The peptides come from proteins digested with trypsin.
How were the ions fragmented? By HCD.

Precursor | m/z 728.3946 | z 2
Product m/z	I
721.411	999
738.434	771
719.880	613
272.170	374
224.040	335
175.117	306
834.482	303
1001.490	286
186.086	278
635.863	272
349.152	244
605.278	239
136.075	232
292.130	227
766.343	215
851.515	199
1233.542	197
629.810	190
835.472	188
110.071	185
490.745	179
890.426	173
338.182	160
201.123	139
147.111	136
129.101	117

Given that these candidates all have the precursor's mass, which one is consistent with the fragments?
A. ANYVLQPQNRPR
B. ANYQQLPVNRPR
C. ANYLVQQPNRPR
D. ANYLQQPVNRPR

Answer B: ANYQQLPVNRPR. Matches (b and y ions) = 5 for A, 8 for B, 5 for C and 6 for D.

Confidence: almost certain
Ions assigned: {"721.411": "y6-NH3", "738.434": "y6", "719.880": "prec-NH3++", "272.170": "y2", "175.117": "y1", "834.482": "y7-NH3", "186.086": "b2", "635.863": "y10++", "349.152": "b3", "605.278": "b5", "136.075": "Y immonium", "292.130": "YQ internal", "851.515": "y7"}